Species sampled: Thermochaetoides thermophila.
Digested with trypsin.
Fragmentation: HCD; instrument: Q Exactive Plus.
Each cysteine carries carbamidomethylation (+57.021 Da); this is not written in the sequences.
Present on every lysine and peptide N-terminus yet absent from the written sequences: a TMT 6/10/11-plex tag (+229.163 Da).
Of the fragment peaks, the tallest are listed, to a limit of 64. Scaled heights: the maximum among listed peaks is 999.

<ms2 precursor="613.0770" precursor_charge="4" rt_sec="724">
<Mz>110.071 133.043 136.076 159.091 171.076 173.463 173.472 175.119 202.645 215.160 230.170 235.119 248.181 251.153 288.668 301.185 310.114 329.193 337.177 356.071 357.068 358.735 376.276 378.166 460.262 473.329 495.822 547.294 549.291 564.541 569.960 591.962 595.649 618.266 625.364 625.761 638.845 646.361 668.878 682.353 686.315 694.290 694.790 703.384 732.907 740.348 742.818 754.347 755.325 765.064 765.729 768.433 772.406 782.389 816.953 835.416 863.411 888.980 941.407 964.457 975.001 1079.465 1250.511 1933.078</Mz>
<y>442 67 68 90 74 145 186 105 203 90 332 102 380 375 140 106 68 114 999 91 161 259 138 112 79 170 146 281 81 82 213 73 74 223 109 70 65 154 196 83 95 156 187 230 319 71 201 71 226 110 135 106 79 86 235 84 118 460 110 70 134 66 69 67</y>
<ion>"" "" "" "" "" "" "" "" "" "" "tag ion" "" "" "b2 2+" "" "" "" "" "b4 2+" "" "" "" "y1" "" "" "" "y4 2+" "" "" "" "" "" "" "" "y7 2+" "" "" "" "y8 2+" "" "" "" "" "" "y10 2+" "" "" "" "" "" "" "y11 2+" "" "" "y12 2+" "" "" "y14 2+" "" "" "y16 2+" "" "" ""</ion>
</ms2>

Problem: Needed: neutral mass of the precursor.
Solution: That works out to 2448.279 Da: (m/z − 1.00728) × 4.

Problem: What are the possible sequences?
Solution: RN(deam)GN(deam)GSPAGASGSDEQKK - 0.99

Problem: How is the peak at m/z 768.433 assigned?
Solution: Identity of m/z 768.433: y11 2+ - the last 11 residues (AGASGSDEQKK), charge 2+.